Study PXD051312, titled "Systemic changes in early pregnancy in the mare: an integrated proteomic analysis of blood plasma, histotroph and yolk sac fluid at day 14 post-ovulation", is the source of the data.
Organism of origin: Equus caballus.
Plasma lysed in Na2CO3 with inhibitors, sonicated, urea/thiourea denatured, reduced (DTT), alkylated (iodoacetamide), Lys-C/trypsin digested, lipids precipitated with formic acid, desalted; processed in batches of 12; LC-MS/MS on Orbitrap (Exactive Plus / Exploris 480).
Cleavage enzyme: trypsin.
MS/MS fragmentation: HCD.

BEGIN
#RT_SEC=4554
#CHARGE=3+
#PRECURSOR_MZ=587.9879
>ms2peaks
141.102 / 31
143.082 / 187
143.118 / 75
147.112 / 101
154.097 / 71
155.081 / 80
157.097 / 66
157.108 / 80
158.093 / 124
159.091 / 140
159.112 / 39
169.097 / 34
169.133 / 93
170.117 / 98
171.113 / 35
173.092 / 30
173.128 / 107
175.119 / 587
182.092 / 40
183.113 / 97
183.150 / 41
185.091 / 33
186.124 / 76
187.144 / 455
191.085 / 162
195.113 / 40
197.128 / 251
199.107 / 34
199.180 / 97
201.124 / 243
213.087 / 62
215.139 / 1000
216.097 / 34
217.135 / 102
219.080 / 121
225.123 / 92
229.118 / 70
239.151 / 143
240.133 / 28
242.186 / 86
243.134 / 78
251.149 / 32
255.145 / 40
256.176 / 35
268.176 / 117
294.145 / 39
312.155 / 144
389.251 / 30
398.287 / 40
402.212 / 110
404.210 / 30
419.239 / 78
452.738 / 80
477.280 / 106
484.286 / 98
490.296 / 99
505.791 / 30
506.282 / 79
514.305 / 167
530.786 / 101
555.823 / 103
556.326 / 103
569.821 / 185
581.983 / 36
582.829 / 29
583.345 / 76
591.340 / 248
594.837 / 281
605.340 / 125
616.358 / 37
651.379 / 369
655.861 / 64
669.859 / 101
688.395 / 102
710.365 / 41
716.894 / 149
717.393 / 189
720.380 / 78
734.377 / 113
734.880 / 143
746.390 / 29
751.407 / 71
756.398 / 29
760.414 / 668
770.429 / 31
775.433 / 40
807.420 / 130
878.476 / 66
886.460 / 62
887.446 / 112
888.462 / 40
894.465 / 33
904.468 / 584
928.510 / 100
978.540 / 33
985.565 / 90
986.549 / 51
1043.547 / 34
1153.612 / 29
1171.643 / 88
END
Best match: EISMLKRPPGFSPFR (0.99)
Error: +1.3 ppm
Intensity explained: 55%
Bonds covered: 10 of 14
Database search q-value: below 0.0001
Protein: Thiol proteinase inhibitor (KNG1, A0A5F5PUE2)
Protein's organism: Equus caballus
Peak identities: {"175.119": "y1", "419.239": "y3", "710.365": "y6", "807.420": "y7", "404.210": "y7(2+)", "904.468": "y8", "452.738": "y8(2+)", "530.786": "y9(2+)", "594.837": "y10(2+)", "651.379": "y11(2+)", "716.894": "y12(2+)", "760.414": "y13(2+)", "243.134": "b2", "157.108": "y1-H2O", "158.093": "y1-NH3", "402.212": "y3-NH3", "886.460": "y8-H2O", "887.446": "y8-NH3", "1043.547": "y9-NH3", "1171.643": "y10-NH3", "751.407": "y13-H2O(2+)", "225.123": "b2-H2O", "312.155": "b3-H2O", "215.139": "a2", "581.983": "precursor-H2O(3+)", "155.081": "int. PG", "157.097": "int. SP-CO", "173.128": "int. IS-CO", "183.113": "int. IS-H2O", "185.091": "int. SP", "191.085": "int. SM-CO", "195.113": "int. PP", "201.124": "int. IS", "219.080": "int. SM", "242.186": "int. LK", "398.287": "int. LKR", "717.393": "y12(2+) 13C"}